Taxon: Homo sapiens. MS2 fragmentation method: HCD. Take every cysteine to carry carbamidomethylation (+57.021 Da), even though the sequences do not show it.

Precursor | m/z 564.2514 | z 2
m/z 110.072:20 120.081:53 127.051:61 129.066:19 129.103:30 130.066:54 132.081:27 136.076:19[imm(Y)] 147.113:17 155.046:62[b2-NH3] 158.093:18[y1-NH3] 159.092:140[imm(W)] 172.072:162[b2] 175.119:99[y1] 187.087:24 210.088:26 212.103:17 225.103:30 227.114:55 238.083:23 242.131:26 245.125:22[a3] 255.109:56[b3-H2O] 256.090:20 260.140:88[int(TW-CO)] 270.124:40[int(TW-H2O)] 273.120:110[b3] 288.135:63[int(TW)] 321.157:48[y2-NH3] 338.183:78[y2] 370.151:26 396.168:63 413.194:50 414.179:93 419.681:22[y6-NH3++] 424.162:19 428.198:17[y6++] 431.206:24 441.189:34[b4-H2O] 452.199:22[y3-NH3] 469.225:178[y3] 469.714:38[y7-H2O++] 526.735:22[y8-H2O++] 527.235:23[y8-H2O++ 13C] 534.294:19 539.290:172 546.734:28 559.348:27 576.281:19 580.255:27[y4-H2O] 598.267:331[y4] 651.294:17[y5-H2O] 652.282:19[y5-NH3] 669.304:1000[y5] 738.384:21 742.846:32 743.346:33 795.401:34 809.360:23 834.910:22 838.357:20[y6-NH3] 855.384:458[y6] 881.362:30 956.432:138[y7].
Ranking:
1. GNTWAEMYR, probability 0.99
Calculated mass: 1126.4866 Da
Cleavages seen: 7 of 8
Protein's organism: Homo sapiens
Neutral mass: 1126.488 Da
Order taken from the database: G1-N2